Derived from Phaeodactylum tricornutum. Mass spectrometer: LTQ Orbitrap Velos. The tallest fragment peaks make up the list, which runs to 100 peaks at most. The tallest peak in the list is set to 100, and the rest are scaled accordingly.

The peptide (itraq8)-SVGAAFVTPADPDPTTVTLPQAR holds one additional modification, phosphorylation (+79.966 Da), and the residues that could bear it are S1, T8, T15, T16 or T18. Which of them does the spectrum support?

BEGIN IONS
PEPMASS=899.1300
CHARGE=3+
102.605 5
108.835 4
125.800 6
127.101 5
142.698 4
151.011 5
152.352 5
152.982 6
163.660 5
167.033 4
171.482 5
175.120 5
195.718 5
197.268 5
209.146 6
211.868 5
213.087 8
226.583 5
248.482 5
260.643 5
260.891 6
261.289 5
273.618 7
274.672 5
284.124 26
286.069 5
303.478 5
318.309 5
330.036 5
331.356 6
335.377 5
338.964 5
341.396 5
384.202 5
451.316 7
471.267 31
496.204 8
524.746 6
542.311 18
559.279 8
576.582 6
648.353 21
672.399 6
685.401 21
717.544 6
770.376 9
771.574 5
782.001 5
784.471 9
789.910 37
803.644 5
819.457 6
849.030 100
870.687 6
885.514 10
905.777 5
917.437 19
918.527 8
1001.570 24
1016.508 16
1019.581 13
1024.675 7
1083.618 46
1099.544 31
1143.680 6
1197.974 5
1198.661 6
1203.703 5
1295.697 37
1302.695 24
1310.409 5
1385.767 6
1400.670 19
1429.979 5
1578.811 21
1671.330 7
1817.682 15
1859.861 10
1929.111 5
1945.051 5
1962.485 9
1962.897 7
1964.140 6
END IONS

The answer is S1, corresponding to (itraq8)-S(ph)VGAAFVTPADPDPTTVTLPQAR. The fragment evidence, b5 at 770.376, b6 at 917.437 and b7 at 1016.508, agrees with S1 but not with T8. The assignment to S1 agrees with y15 2+ at 789.910, y10 at 1083.618 and y12 at 1295.697, while the assignment to T15 does not. S1 accounts for y15 2+ at 789.910, y10 at 1083.618 and y12 at 1295.697, which T16 cannot do.

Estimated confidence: very strong
Assignments: 175.120 is y1; 471.267 is y4; 685.401 is y6; 784.471 is y7; 885.514 is y8; 1083.618 is y10; 542.311 is y10 2+; 1295.697 is y12; 648.353 is y12 2+; 1578.811 is y15; 789.910 is y15 2+; 770.376 is b5; 917.437 is b6; 1016.508 is b7; 1400.670 is b11; 672.399 is b5-H3PO4; 819.457 is b6-H3PO4; 918.527 is b7-H3PO4; 1019.581 is b8-H3PO4; 1099.544 is b8-H2O; 1302.695 is b11-H3PO4; 213.087 is internal-DP; 284.124 is internal-PAD; 496.204 is internal-PADPD